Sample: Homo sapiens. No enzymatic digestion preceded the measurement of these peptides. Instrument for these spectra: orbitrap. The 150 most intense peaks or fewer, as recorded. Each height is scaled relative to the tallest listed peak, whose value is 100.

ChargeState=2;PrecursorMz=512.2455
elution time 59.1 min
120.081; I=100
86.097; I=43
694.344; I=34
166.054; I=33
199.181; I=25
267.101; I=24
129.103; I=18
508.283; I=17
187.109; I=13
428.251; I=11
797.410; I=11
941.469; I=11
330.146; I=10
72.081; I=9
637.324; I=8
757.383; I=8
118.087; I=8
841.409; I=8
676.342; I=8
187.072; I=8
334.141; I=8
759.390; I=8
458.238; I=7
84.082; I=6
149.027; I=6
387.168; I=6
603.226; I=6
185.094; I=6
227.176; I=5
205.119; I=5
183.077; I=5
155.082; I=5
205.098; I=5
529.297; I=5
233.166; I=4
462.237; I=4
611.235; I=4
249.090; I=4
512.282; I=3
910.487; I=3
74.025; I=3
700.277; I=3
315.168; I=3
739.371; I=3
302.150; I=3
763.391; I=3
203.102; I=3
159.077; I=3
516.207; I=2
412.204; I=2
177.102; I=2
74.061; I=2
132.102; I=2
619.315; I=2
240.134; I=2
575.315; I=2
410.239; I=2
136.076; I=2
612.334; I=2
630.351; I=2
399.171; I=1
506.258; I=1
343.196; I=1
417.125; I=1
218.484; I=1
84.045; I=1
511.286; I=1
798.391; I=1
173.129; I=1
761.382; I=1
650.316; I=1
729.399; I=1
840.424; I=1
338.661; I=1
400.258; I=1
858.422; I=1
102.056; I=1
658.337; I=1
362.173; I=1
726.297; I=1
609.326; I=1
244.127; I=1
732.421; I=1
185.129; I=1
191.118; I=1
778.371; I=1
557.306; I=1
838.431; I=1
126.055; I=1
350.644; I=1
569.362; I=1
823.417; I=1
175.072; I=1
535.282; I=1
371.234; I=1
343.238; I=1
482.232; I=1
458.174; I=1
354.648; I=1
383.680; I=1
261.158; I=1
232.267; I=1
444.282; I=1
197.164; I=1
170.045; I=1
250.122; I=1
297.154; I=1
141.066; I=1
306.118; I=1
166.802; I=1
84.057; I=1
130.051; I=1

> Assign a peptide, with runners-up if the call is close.
[-17.0265]-QAFGEKITM[+15.9949] (99%)

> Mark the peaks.
74.061 T immonium
84.045 a1
84.082 K-NH3 immonium
86.097 L/I immonium
102.056 E immonium
120.081 F immonium
155.082 a2
159.077 internal-GE-CO
166.054 y1
177.102 internal-FG-CO
183.077 b2
187.072 internal-GE
203.102 y2-CH4SO
205.098 internal-FG
249.090 y2-H2O
267.101 y2
297.154 internal-GEK-H2O
302.150 a3
315.168 internal-GEK
330.146 b3
334.141 internal-FGE
362.173 y3-H2O
387.168 b4
412.204 y7-H2O(2+)
428.251 internal-GEKI
444.282 y4-CH4SO
462.237 internal-FGEK
508.283 y4
516.207 b5
619.315 y5-H2O
630.351 y6-CH4SO
637.324 y5
676.342 y6-H2O
694.344 y6
729.399 a7
739.371 b7-H2O
757.383 b7
823.417 y7-H2O
840.424 b8-H2O
841.409 y7

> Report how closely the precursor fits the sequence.
The computed m/z is 512.2444; the error is therefore +2.1 ppm.

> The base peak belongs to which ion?
m/z 120.081 is identified as F immonium, representing the immonium ion of phenylalanine.

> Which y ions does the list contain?
y1, y2, y4, y5, y6 and y7.

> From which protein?
Syntenin-1 (SDCBP, O00560), residues 180 to 188.